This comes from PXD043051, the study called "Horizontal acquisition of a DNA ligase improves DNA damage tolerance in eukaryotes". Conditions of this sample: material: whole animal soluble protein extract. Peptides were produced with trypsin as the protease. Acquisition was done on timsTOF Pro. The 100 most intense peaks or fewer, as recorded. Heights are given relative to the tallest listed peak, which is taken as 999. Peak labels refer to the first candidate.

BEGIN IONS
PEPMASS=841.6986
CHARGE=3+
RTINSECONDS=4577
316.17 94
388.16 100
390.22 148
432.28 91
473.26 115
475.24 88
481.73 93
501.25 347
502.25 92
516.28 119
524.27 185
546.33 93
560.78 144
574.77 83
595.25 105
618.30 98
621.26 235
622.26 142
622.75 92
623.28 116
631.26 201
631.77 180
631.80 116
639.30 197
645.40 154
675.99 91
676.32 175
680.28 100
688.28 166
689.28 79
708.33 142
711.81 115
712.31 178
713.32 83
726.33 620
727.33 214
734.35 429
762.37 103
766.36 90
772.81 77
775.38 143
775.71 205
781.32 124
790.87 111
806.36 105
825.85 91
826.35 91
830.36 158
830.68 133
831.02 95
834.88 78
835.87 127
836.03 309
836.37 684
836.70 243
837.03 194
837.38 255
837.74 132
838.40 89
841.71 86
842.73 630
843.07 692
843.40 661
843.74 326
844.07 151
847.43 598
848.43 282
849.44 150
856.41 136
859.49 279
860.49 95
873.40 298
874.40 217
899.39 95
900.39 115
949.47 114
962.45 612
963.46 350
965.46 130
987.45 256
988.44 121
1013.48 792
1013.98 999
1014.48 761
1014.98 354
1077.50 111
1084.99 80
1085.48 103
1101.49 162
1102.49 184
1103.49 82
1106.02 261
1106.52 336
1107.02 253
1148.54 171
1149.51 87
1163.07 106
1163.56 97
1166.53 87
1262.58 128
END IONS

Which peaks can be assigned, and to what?
y(4) at 524.27 | y(5) at 639.30 | y(6) at 726.33 | y(7) at 873.40 | y(8) at 987.45 | y(9) at 1101.49 | y(10)++ at 631.26 | y(11)++ at 688.28 | y(12)++ at 781.32 | b(5) at 621.26 | b(6) at 734.35 | b(7) at 847.43 | b(8) at 962.45 | b(8)++ at 481.73 | b(9) at 1148.54 | b(9)++ at 574.77 | b(10) at 1262.58 | b(10)++ at 631.80 | b(11)++ at 711.81 | b(13)++ at 825.85 | b(14)++ at 899.39 | y(10)-NH3++ at 622.75 | y(12)-NH3++ at 772.81 | b(10)-NH3++ at 623.28 | prec-NH3+++ at 836.03 | b(5) isotope at 622.26 | y(10)++ isotope at 631.77 | b(11)++ isotope at 712.31 | y(6) isotope at 727.33 | b(13)++ isotope at 826.35 | b(7) isotope at 848.43 | b(7) 2nd isotope at 849.44 | y(7) isotope at 874.40 | b(8) isotope at 963.46 | y(9) isotope at 1102.49 | y(9) 2nd isotope at 1103.49

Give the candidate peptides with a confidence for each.
GDRYELLDWNC[Carbamidomethyl]NNFSDEFTK
Confidence: 0.99
Close rivals: -

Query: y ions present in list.
y4, y5, y6, y7, y8, y9, y10, y11 and y12.

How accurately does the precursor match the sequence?
The theoretical value, m/z 841.7009, yields a relative error of -2.7 ppm.

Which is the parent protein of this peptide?
PPPDE domain-containing protein (XAT740_LOCUS45295, A0A815Z291, Adineta ricciae), residues 99 to 118; number of other genes with the same peptide: 2.